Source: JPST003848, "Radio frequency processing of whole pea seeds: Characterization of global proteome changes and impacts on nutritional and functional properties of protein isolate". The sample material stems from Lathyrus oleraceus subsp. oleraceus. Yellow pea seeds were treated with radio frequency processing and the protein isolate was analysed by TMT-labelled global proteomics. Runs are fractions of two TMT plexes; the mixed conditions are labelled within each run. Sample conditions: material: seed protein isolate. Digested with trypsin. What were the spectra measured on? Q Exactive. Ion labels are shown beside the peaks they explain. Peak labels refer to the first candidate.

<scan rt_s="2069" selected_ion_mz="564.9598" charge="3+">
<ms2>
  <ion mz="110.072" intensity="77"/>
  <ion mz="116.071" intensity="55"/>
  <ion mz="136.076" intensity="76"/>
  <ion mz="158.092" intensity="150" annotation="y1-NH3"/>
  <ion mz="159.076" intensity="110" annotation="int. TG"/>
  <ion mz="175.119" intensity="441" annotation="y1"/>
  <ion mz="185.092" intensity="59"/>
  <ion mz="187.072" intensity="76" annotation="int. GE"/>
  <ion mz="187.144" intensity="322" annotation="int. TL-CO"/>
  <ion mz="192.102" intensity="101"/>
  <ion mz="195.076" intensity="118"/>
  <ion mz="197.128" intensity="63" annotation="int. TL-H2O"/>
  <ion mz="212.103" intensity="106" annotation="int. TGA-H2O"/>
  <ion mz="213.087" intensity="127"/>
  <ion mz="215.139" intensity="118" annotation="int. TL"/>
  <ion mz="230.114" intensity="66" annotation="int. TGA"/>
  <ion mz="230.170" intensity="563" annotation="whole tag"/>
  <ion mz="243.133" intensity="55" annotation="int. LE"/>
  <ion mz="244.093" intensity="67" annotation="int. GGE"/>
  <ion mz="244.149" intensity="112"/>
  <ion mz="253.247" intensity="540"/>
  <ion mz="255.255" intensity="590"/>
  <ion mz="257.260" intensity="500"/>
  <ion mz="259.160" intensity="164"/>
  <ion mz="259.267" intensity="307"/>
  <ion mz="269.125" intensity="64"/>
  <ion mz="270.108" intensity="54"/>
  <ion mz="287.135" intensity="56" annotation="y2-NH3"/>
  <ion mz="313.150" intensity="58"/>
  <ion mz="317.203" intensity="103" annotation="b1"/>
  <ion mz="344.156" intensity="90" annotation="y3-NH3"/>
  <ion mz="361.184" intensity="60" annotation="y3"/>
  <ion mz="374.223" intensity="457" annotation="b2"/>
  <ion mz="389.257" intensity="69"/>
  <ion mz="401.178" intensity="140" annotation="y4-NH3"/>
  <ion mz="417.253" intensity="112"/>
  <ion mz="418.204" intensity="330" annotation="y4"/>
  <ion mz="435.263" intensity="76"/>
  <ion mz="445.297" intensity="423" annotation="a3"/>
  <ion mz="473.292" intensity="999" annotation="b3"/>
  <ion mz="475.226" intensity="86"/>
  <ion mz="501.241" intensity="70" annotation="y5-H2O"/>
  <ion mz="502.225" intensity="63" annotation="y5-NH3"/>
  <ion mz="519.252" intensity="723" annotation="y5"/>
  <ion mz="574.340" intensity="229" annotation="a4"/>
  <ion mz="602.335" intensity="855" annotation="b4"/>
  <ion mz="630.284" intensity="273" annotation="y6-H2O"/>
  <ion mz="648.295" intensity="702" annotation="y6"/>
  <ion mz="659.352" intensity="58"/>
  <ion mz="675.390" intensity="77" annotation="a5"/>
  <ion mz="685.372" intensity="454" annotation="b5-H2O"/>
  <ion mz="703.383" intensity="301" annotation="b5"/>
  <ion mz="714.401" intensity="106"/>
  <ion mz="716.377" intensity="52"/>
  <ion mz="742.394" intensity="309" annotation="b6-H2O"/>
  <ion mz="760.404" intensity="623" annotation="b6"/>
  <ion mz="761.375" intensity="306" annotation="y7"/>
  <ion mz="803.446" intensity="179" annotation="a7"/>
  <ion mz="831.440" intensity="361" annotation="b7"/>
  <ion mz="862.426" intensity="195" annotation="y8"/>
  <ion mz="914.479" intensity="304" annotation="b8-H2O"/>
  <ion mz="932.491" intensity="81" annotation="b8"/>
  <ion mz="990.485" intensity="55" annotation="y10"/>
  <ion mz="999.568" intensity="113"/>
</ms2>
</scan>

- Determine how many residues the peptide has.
  15 residues.

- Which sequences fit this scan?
  (+229.16)-SGVETGATLETGGER (0.99)

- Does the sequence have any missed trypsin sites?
  No site was missed.

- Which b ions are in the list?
  b1, b2, b3, b4, b5, b6, b7 and b8.

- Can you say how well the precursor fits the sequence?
  The calculated m/z equals 564.9582; accordingly, the error equals +2.8 ppm.